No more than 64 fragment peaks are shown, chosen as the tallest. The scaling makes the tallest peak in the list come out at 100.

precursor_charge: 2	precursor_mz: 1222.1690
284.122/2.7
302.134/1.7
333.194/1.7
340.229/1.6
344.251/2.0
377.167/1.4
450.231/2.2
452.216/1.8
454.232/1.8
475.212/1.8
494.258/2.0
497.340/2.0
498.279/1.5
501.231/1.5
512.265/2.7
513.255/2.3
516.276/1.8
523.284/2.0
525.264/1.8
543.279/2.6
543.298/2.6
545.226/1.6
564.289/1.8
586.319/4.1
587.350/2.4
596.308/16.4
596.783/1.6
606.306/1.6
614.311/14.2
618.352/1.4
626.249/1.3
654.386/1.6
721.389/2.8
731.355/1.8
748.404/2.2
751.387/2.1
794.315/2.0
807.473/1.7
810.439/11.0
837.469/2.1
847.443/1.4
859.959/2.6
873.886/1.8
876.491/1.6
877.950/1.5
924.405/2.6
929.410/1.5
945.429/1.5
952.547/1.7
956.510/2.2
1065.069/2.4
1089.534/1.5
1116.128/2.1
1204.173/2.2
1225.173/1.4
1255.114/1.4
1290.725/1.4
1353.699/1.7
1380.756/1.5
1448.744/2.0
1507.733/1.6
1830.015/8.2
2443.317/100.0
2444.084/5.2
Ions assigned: 587.350 y5, 876.491 y8 +AAF, 1830.015 y19, 1065.069 y22²⁺ +EGL, 501.231 b6, 614.311 b7 +L, 810.439 b9 +PV, 1353.699 b16, 596.308 b7-H2O, 586.319 a7, 2443.317 p, 284.122 int. ATE-H2O, 302.134 int. ATE
Match: AAATEGLPVGISSGAALTAAFDLALR
Probability: 0.90
Modified residues: none; Chemical formula: C108H179N29O35; Cleavages seen: 7 of 25; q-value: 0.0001; From protein: cysteine synthase (CCNA_03740, A0A0H3CE62); Position in protein: 275-300; Organism: Caulobacter vibrioides; Observed mass: 2442.323 Da

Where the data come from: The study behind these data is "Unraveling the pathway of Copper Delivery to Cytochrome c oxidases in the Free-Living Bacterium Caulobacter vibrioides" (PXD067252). Species sampled: Caulobacter vibrioides NA1000. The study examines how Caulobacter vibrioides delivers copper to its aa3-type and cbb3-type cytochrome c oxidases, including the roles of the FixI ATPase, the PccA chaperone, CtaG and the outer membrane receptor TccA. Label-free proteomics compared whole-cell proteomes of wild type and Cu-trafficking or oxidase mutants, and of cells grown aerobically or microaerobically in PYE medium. Washed cell pellets lysed by pressure disruption with 0.01% SDS; FASP with DTT/iodoacetamide and overnight trypsin digestion; nanoElute C18 25 cm nano-LC coupled to timsTOF Pro, DDA-PASEF, Mascot search. The protease here was trypsin. Mass spectrometer: timsTOF Pro.